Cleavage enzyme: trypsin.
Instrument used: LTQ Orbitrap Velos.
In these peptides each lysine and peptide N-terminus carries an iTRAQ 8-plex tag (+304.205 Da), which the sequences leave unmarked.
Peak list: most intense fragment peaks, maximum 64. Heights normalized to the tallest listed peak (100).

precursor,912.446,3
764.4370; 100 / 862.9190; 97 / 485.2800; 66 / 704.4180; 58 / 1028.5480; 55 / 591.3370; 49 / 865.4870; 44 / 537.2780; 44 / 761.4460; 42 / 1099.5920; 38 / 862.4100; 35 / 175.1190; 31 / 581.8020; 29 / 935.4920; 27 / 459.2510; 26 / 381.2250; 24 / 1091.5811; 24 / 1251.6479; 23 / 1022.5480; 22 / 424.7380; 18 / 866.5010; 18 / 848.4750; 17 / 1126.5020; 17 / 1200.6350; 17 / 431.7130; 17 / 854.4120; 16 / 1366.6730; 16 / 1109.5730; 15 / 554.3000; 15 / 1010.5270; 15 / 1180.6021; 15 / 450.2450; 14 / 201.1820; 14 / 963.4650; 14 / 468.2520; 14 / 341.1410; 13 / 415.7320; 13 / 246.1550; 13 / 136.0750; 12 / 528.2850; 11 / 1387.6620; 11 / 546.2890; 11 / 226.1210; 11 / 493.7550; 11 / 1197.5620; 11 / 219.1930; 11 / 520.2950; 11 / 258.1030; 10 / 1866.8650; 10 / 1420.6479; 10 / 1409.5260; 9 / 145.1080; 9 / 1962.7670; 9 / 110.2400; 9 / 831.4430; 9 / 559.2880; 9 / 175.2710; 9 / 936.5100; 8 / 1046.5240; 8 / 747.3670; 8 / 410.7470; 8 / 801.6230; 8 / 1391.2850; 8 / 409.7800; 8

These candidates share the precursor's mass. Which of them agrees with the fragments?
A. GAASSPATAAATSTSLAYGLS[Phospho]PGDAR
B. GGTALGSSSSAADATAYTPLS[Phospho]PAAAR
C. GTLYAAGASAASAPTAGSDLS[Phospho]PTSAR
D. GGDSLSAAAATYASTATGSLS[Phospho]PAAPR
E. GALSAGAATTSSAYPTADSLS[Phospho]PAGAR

Candidate B.

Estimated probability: 0.99
Annotated peaks: y8-H3PO4 (764.4370) | y5 (485.2800) | b5 (704.4180) | y10-H3PO4 (1028.5480) | b4 (591.3370) | y9-H3PO4 (865.4870) | b6 (761.4460) | y11-H3PO4 (1099.5920) | y8 (862.4100) | y1 (175.1190) | b8 (935.4920) | b10-H2O (1091.5811) | b12 (1251.6479) | b9 (1022.5480) | b7 (848.4750) | y12-H3PO4 (1200.6350) | y8++ (431.7130) | b13 (1366.6730) | b10 (1109.5730) | y6-H3PO4 (554.3000) | b11 (1180.6021) | y9 (963.4650) | y5-NH3 (468.2520) | y2 (246.1550) | immonium Y (136.0750) | y11 (1197.5620) | b3 (520.2950) | y7-H2O (747.3670)